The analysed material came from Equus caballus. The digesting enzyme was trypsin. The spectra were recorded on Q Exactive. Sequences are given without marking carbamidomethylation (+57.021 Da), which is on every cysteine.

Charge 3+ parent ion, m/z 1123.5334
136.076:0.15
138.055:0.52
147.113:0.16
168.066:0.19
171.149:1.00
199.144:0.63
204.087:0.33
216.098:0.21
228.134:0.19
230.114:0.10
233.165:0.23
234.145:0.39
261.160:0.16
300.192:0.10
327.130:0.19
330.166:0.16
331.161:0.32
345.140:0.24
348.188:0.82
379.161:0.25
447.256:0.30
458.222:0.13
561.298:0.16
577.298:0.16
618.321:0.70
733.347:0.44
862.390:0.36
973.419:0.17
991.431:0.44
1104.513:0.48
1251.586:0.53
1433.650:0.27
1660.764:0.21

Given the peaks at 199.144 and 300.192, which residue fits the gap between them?
Subtraction gives 101.048, which matches the residue mass of threonine (T) (101.048).

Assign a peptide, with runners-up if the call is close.
VVTNYFSAHDNNANLQTDIFLEEDGNVNSK
Chance of being right: 99%

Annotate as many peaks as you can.
136.076 [imm(Y)]; 147.113 [y1]; 171.149 [a2]; 199.144 [b2]; 216.098 [internal-TN]; 228.134 [internal-NL]; 230.114 [internal-QT]; 233.165 [internal-IF-28]; 234.145 [y2]; 261.160 [internal-IF]; 300.192 [b3]; 327.130 [internal-QTD-18]; 330.166 [internal-TDI]; 331.161 [y3-17]; 345.140 [internal-QTD]; 348.188 [y3]; 379.161 [internal-TNY]; 447.256 [y4]; 458.222 [internal-LQTD]; 561.298 [y5]; 577.298 [b5]; 618.321 [y6]; 733.347 [y7]; 862.390 [y8]; 973.419 [y9-18]; 991.431 [y9]; 1104.513 [y10]; 1251.586 [y11]; 1433.650 [b13]; 1660.764 [b15]

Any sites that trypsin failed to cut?
Zero.

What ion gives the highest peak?
m/z 171.149 is assigned as a2, that is, the first 2 residues (VV), charge 1+, minus CO.

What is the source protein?
Coagulation factor XIII A chain (F13A1, F6UZI2), residues 335 to 364.

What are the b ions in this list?
b2, b3, b5, b13 and b15.